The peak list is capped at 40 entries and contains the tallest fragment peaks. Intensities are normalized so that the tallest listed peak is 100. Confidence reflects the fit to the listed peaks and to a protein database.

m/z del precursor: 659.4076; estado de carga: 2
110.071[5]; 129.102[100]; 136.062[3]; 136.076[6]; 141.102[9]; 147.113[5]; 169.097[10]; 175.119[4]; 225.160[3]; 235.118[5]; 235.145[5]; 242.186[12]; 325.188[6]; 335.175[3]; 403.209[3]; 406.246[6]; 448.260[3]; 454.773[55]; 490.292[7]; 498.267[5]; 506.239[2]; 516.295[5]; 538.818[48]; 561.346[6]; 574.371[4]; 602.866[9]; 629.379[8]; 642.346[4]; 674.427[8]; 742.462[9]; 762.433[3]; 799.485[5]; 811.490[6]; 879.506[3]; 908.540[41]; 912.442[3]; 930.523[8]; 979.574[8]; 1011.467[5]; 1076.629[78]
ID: LKPAPHLLLGMK (confident)
PTMs: none
Monoisotopic mass: 1316.8002 Da
Share of listed intensity explained: 86%
Bonds covered: 10 of 11
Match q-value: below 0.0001
Organism: Akkermansia muciniphila
Precursor neutral mass: 1316.801 Da
Ions assigned:
- 110.071: H immonium
- 129.102: y1-H2O
- 141.102: PA-CO internal
- 147.113: y1
- 169.097: PA internal
- 225.160: b2-NH3
- 235.118: PH internal
- 242.186: b2
- 335.175: y3
- 403.209: PAPH internal
- 406.246: y7 2+
- 448.260: y4
- 454.773: y8 2+
- 490.292: y9 2+
- 516.295: PAPHL internal
- 538.818: y10 2+
- 561.346: y5
- 574.371: PHLLL internal
- 602.866: y11 2+
- 629.379: PAPHLL internal
- 674.427: y6
- 811.490: y7
- 908.540: y8
- 979.574: y9
- 1076.629: y10

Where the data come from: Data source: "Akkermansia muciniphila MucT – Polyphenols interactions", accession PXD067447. The sample was prepared from Akkermansia muciniphila ATCC BAA-835. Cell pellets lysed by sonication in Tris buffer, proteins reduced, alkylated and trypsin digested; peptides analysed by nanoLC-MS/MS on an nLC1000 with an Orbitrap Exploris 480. Sample conditions: strain: MucT (ATCC BAA-835); material: cells; medium: basal medium; treatment: vehicle control; time: 21 h. Digestion enzyme: trypsin. Mass spectrometer: Orbitrap Exploris 480. Fragmentation method: HCD.